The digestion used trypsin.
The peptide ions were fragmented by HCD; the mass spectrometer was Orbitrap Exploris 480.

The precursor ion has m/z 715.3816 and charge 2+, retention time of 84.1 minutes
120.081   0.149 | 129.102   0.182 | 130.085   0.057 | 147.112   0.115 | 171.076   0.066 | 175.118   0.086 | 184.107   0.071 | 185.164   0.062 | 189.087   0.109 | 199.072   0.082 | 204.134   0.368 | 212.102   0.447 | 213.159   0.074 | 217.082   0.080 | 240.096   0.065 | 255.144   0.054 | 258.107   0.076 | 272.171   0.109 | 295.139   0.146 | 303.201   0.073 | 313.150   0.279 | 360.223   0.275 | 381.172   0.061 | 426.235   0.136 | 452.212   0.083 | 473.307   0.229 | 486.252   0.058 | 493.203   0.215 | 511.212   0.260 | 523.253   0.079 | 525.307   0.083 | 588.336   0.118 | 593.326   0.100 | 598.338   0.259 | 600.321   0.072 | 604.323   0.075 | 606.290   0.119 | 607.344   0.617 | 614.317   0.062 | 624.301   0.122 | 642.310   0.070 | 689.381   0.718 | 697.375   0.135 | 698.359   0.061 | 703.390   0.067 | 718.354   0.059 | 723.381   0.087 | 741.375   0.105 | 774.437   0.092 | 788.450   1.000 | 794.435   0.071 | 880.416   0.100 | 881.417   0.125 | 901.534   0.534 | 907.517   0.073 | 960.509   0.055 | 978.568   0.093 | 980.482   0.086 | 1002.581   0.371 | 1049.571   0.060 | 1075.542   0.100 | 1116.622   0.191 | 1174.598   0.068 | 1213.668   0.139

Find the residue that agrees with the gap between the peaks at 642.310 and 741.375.
Delta = 99.065; match: valine (V) (residue mass 99.068).

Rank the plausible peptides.
ESPNTLVTDIGVGK - high

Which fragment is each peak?
129.102	y1-H2O
130.085	y1-NH3
147.112	y1
184.107	internal PN-CO
185.164	internal LV-CO
189.087	a2
199.072	b2-H2O
204.134	y2
212.102	internal PN
213.159	internal LV
217.082	b2
295.139	internal PNT-H2O
303.201	y3
313.150	internal PNT
360.223	y4
426.235	internal PNTL
473.307	y5
511.212	b5-H2O
588.336	y6
598.338	y12-H2O++
607.344	y12++
614.317	a6
624.301	b6-H2O
642.310	b6
689.381	y7
741.375	b7
788.450	y8
901.534	y9
1002.581	y10
1116.622	y11
1213.668	y12

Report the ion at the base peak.
The ion at m/z 788.450 is y8, corresponding to the last 8 residues (VTDIGVGK), charge 1+.

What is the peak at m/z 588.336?
Identity of m/z 588.336: y6 - the last 6 residues (DIGVGK), charge 1+.